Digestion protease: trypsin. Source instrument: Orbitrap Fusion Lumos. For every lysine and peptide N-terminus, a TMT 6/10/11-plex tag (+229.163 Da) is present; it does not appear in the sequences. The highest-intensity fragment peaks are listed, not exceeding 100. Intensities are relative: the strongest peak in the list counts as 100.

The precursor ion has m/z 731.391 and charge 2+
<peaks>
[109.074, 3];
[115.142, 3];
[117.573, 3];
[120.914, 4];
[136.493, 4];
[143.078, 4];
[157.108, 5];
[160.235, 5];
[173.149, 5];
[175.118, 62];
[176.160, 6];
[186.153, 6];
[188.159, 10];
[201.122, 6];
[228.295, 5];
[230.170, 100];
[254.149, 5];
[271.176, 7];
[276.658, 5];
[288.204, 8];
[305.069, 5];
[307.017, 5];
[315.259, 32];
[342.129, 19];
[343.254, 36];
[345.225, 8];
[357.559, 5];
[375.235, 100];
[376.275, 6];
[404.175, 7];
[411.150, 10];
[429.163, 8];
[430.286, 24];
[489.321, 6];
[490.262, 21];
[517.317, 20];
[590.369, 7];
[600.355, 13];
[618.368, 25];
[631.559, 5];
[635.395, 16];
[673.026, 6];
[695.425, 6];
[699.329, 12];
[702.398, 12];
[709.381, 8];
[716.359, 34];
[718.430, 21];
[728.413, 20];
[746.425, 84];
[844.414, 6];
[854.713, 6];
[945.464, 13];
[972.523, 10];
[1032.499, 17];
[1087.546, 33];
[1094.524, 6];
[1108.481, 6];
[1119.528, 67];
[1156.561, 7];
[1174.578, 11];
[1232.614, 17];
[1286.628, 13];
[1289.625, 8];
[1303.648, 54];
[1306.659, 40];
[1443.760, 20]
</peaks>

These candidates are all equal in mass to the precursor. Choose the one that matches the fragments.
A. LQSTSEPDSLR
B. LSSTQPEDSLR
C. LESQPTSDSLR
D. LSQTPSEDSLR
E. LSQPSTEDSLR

(B)
Compare the matched b and y ions: 11 for A, 17 for B, 9 for C, 11 for D and 11 for E.

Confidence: very high, 99%
Ion assignments: 175.12: y1; 288.20: y2; 375.24: y3; 490.26: y4; 716.36: y6; 844.41: y7; 945.46: y8; 1032.50: y9; 1119.53: y10; 343.25: b1; 430.29: b2; 517.32: b3; 618.37: b4; 746.43: b5; 972.52: b7; 1087.55: b8; 1174.58: b9; 157.11: y1-H2O; 271.18: y2-NH3; 699.33: y6-NH3; 600.36: b4-H2O; 728.41: b5-H2O; 1156.56: b9-H2O; 315.26: a1; 489.32: a3; 590.37: a4; 718.43: a5; 201.12: int(SL); 342.13: int(PED); 404.18: int(SSTQ); 429.16: int(PEDS); 230.17: tag ion